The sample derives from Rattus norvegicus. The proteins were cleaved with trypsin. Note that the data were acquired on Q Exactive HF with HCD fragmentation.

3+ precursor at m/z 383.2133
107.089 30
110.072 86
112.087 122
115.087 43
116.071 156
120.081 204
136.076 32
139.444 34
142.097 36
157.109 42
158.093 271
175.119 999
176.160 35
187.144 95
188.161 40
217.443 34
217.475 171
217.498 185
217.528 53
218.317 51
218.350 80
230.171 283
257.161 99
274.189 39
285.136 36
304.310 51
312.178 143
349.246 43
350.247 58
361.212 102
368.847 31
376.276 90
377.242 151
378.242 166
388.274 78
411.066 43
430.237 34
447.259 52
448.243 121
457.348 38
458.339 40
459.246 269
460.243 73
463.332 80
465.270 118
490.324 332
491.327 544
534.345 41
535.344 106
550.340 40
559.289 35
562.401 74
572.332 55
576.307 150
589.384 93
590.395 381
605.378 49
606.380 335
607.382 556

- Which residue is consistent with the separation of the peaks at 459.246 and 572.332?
  Gap 113.086: leucine or isoleucine (L/I), residue mass 113.084.

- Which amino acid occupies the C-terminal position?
  R (arginine).

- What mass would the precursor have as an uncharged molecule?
  1146.618 Da, the result of (m/z minus 1.00728) times 3.

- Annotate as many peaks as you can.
  175.119	y1 +R
312.178	y2 +H
459.246	y3 +F
572.332	y4 +L
361.212	b1 +(+229.16)-M
448.243	b2 +S
576.307	b3 +Q
157.109	y1-H2O
158.093	y1-NH3
430.237	b2-H2O
110.072	H immonium
112.087	R-NH3 immonium
120.081	F immonium
230.171	whole tag

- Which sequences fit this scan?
  1) (+229.16)-MSQLFHR - very strong